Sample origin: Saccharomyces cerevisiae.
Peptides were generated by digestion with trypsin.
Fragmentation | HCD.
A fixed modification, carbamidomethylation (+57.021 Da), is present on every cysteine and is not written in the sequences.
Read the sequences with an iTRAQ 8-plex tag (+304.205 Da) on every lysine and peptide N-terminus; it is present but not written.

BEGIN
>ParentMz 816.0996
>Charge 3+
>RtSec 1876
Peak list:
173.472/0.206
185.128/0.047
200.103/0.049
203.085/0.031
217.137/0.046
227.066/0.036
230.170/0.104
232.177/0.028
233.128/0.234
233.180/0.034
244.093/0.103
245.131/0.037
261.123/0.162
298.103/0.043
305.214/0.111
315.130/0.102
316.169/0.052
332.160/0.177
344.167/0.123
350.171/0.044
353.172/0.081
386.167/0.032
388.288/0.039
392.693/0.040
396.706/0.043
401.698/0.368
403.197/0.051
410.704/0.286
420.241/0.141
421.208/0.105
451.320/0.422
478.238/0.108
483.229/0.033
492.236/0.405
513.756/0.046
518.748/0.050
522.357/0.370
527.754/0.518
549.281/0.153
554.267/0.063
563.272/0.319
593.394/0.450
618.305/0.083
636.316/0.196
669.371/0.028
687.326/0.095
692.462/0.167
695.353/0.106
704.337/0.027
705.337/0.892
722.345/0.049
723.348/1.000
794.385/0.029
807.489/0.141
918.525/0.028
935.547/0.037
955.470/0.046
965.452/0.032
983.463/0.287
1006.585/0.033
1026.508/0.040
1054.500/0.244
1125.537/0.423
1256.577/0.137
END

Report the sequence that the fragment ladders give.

The precursor ion at m/z 816.0996 carries charge 3+, so its neutral mass is 2445.277 Da.

The y series goes from the C-terminus, and its starting value is water plus a proton (19.018):
y1 451.320: +432.302 = K(+304.21)
y2 522.357: +71.037 = A
y3 593.394: +71.037 = A
y4 692.462: +99.068 = V
y5 807.489: +115.027 = D
y6 935.547: +128.058 = Q
y7 1006.585: +71.038 = A
Between the last y ion and the whole peptide (MH+): 1439.70 = a gap that this step does not resolve

b-ion ladder, read starting at the N-terminus, from a single proton (1.007):
b1 420.241: +419.234 = D with the terminal +304.21
b2 549.281: +129.040 = E
b3 636.316: +87.035 = S
b4 723.348: +87.032 = S
b6 983.463: +260.115 = a mass that would fit L/I + M(+15.99), or P + Y
b7 1054.500: +71.037 = A
b8 1125.537: +71.037 = A
b9 1256.577: +131.040 = M

From b 1256.577, y 1006.585 and the neutral mass: 184.13 = a mass that would fit A + L/I

These steps get as far as DESS[260.115]AAM[184.13]AQDVAAK, leaving the gaps open.

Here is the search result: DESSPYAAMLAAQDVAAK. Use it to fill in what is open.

260.115 = PY (calculated 260.116)
184.13 = LA (calculated 184.121)
The whole peptide comes to 2445.267 Da, against 2445.277 measured.

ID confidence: 0.99
Matched peaks: LA internal 185.128, AQ internal 200.103, AM internal 203.085, ML-CO internal 217.137, PY-CO internal 233.128, QD internal 244.093, ML internal 245.131, PY internal 261.123, cleaved tag 305.214, AQD internal 315.130, AML internal 316.169, PYA internal 332.160, AAQD internal 386.167, PYAA internal 403.197, b(1) 420.241, y(1) 451.320, y(2) 522.357, b(2) 549.281, y(3) 593.394, b(3)-H2O 618.305, b(3) 636.316, y(4) 692.462, a(4) 695.353, b(4)-H2O 705.337, b(4) 723.348, y(5) 807.489, y(6)-NH3 918.525, y(6) 935.547, a(6) 955.470, b(6)-H2O 965.452, b(6) 983.463, y(7) 1006.585, a(7) 1026.508, b(7) 1054.500, b(8) 1125.537, b(9) 1256.577